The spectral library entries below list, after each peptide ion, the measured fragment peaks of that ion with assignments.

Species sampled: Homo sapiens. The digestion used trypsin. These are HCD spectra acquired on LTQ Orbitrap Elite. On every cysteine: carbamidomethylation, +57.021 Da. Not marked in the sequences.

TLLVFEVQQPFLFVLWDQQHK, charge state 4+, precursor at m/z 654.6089
mz[120.081]=668 = imm F
mz[129.066]=133
mz[146.091]=79
mz[185.165]=208 = int. LV-CO
mz[187.144]=999 = a2
mz[213.159]=139 = int. LV
mz[215.138]=568 = b2
mz[217.133]=374 = int. PF-CO
mz[228.136]=119 = int. VQ
mz[233.165]=83 = int. FL-CO
mz[240.096]=114
mz[245.129]=330 = int. PF
mz[247.144]=80 = int. VF
mz[249.124]=87 = int. FE-CO
mz[257.123]=92 = int. QQ
mz[261.160]=70 = int. FL
mz[266.159]=62 = y2-H2O
mz[272.845]=57
mz[277.118]=177 = int. FE
mz[284.171]=154 = y2
mz[328.223]=335 = b3
mz[340.817]=61
mz[358.211]=276 = int. PFL
mz[360.227]=83 = int. LVF
mz[376.185]=199 = int. VFE
mz[427.290]=111 = b4
mz[461.278]=66
mz[469.245]=99
mz[477.283]=132
mz[505.277]=152 = int. PFLF
mz[523.261]=99 = y4-NH3
mz[540.285]=158 = y4
mz[600.814]=98 = y9++
mz[604.339]=155
mz[616.313]=99
mz[657.853]=103
mz[685.382]=94 = b6-H2O
mz[703.400]=148 = b6
mz[715.381]=87
mz[718.436]=80
mz[779.410]=190 = y12++
mz[779.915]=249 = y12++ isotope
mz[783.427]=95
mz[802.460]=78 = b7
mz[834.929]=98 = y13-NH3++
mz[841.396]=514 = y6
mz[954.465]=370 = y7
mz[955.483]=250
mz[1053.539]=301 = y8
mz[1200.613]=261 = y9
mz[1313.710]=104 = y10
mz[1557.819]=102 = y12
mz[2457.557]=126
mz[2458.470]=102
Assignment confidence: near certain